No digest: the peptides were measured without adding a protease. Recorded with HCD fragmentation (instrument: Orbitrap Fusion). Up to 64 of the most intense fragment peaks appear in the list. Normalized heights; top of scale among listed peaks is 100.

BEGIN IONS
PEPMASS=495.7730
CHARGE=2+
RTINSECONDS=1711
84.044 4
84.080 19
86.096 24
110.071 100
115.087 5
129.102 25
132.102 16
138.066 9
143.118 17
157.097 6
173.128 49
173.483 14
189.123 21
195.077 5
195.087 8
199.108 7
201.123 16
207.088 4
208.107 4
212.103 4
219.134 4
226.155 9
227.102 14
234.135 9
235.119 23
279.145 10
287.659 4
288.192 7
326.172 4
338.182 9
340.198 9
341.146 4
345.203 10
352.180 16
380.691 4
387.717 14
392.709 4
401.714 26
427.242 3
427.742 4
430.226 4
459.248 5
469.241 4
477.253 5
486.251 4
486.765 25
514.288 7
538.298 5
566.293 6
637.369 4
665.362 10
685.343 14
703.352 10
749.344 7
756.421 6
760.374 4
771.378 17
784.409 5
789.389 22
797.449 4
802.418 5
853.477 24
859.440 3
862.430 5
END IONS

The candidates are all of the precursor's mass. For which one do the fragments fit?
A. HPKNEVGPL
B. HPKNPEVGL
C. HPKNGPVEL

Answer: B (HPKNPEVGL).

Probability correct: 0.99
Explained peaks: imm. E-H2O 84.044 | imm. K-NH3 84.080 | imm. L/I 86.096 | imm. H 110.071 | internal VG-CO 129.102 | y1 132.102 | internal VG 157.097 | y2 189.123 | internal PE-CO 199.108 | internal NP 212.103 | internal PK 226.155 | internal PE 227.102 | b2 235.119 | b5-NH3++ 279.145 | b5++ 287.659 | y3 288.192 | internal PEV 326.172 | internal PKN 340.198 | internal NPE 341.146 | b3-H2O 345.203 | b6++ 352.180 | b7-H2O++ 392.709 | b7++ 401.714 | y8++ 427.242 | y8++ 13C 427.742 | b8++ 430.226 | b4-H2O 459.248 | internal KNPE 469.241 | b4 477.253 | p-H2O++ 486.765 | y5 514.288 | internal PKNPE 566.293 | internal PKNPEV 665.362 | b6-H2O 685.343 | b6 703.352 | y7 756.421 | b7-H2O 784.409 | b7 802.418 | y8 853.477 | b8 859.440